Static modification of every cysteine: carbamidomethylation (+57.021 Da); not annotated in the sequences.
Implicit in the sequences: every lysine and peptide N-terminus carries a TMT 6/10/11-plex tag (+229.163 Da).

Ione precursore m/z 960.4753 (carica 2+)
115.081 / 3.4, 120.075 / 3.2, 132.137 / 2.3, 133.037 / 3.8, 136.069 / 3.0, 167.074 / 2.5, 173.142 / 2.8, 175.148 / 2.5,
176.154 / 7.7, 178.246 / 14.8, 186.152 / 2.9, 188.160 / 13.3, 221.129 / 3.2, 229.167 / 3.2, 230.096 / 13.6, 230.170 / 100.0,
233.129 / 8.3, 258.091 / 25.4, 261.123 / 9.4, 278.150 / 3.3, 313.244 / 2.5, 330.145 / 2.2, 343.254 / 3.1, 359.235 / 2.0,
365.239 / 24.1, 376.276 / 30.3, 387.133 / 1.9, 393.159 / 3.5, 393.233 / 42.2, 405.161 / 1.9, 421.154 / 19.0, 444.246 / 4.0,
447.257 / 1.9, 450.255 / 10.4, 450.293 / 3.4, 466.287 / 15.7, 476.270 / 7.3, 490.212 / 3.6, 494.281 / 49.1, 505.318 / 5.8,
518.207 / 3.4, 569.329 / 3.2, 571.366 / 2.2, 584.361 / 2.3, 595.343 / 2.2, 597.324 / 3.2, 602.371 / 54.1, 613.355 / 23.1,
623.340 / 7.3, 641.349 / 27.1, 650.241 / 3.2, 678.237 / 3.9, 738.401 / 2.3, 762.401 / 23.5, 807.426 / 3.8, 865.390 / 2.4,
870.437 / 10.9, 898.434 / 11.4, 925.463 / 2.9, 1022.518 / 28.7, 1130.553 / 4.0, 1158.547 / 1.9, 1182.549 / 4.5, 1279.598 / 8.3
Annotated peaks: y1 at 376.276; y2 at 505.318; y3 at 602.371; y4 at 762.401; y5 at 925.463; y6 at 1022.518; y7 at 1182.549; y8 at 1279.598; b1 at 393.233; b2 at 494.281; b3 at 641.349; b4 at 738.401; b5 at 898.434; b7 at 1158.547; y3-18 at 584.361; b2-18 at 476.270; b3-18 at 623.340; a1 at 365.239; a2 at 466.287; a3 at 613.355; a5 at 870.437; a7 at 1130.553; internal-PC-28 at 230.096; internal-PY-28 at 233.129; internal-PC at 258.091; internal-PY at 261.123; internal-CPE at 387.133; internal-FPC at 405.161; internal-CPY at 421.154; internal-PCPY at 518.207; internal-PCPYC at 678.237; intact tag at 230.170
Peptide call: YTFPCPYCPEK - 0.99
Monoisotopic mass: 1918.9363 Da | Mass error: -0.1 ppm | Share of listed intensity explained: 82% | Backbone bonds with an ion: 10 of 10 | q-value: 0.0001 | Source protein: E3 ubiquitin-protein ligase RNF114 (RNF114, Q9Y508) | Protein positions: 139-149 | Organism: Homo sapiens | Observed mass: 1918.936 Da

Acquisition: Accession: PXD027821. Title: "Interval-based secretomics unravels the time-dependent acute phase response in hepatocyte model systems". Derived from Homo sapiens. The sample: material: secretome (cell culture supernatant). The protein sample was treated with trypsin for digestion. Analysis was carried out on Q Exactive.